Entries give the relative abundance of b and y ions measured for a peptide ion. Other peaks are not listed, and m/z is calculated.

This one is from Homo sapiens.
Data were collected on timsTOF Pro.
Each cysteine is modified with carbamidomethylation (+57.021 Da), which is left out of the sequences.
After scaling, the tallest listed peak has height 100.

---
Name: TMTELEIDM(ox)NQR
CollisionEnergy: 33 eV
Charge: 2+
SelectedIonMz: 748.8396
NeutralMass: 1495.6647
mzs: [334.143,463.186,564.256,576.270,679.283,705.312,792.367,818.396,921.409,933.423,1034.494,1163.536,1264.584]
intensities: [88,69,98,49,100,72,60,26,72,52,17,55,34]
annotation: ["b_3","b_4","y_4","b_5","y_5","b_6","y_6","b_7","y_7","b_8","y_8","y_9","y_10"]

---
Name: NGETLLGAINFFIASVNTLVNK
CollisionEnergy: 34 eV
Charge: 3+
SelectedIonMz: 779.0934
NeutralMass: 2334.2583
mzs: [301.114,344.703,402.162,473.308,515.246,688.399,787.467,790.446,869.473,874.499,945.536,983.516,1058.620,1277.652]
intensities: [93,100,56,41,18,48,40,51,11,43,34,66,22,46]
annotation: ["b_3","y_6 2+","b_4","y_4","b_5","y_6","y_7","y_14 2+","b_9","y_8","y_9","b_10","y_10","b_12"]

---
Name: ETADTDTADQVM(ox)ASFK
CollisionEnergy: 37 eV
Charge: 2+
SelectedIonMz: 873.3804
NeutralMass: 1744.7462
mzs: [231.098,294.181,302.135,381.213,417.162,452.250,518.209,599.286,633.236,698.354,734.284,805.321,826.413,920.348,941.440,1012.477,1048.406,1113.525,1147.475,1228.551,1294.510,1329.599,1365.547,1444.626,1452.579,1515.663]
intensities: [75,38,60,79,67,80,43,100,61,79,16,48,26,33,66,50,40,56,26,46,10,30,49,20,35,11]
annotation: ["b_2","y_2","b_3","y_3","b_4","y_4","b_5","y_5","b_6","y_6","b_7","b_8","y_7","b_9","y_8","y_9","b_10","y_10","b_11","y_11","b_12","y_12","b_13","y_13","b_14","y_14"]

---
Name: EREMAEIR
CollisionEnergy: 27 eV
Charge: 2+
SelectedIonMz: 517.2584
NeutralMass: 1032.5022
mzs: [288.203,415.194,546.234,617.271,619.323,746.314,748.366,859.398]
intensities: [60,76,49,58,74,100,62,93]
annotation: ["y_2","b_3","b_4","b_5","y_5","b_6","y_6","b_7"]

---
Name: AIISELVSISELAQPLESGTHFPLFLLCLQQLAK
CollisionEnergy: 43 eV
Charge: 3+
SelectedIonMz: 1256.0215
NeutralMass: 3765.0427
mzs: [514.287,726.440,813.472,860.466,926.556,1142.630,1156.627,1326.751,1420.754,1454.810]
intensities: [100,5,54,34,19,32,14,34,43,42]
annotation: ["b_5","b_7","b_8","y_7","b_9","b_11","y_20 2+","b_13","y_25 2+","b_14"]

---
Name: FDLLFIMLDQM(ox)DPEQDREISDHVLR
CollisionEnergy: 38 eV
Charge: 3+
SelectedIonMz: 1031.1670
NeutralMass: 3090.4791
mzs: [376.187,489.271,524.330,620.326,636.339,684.355,749.423,797.403,854.916,880.464,992.463,993.548,1049.977,1172.039,1228.581,1302.115]
intensities: [62,30,13,100,44,41,68,62,59,54,41,45,20,80,44,91]
annotation: ["b_3","b_4","y_4","y_10 2+","b_5","y_11 2+","b_6","y_13 2+","y_14 2+","b_7","y_16 2+","b_8","y_17 2+","y_19 2+","y_20 2+","y_21 2+"]